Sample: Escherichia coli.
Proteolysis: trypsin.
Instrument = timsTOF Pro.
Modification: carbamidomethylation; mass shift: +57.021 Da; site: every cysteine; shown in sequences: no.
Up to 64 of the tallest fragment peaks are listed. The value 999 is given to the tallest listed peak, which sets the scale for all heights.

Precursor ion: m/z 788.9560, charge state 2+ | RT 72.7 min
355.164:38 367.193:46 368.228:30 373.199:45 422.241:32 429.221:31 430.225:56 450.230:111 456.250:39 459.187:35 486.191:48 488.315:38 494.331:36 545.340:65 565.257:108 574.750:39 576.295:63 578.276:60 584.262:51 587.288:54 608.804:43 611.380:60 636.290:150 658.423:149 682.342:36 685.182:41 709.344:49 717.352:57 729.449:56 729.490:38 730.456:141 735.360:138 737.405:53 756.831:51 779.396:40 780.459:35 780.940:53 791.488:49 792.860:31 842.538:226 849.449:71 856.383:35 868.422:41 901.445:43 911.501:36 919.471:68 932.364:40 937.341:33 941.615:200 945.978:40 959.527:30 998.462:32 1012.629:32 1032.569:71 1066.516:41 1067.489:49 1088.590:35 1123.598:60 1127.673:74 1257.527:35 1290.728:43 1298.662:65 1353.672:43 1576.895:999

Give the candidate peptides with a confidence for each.
TGKYDAVIALGTVIR, high, 99%

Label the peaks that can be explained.
- y4, 488.315
- y5 +G, 545.340
- y6 +L, 658.423
- y7 +A, 729.449
- y8 +I, 842.538
- y9 +V, 941.615
- y10 +A, 1012.629
- y11 +D, 1127.673
- y12 +Y, 1290.728
- b4, 450.230
- b5 +D, 565.257
- b6 +A, 636.290
- b7 +V, 735.360
- b9 +IA, 919.471
- b10 +L, 1032.569
- b7-H2O, 717.352
- parent, 1576.895

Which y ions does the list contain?
y4, y5, y6, y7, y8, y9, y10, y11 and y12.

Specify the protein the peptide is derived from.
6,7-dimethyl-8-ribityllumazine synthase (ribH, P61717), residues 70 to 84.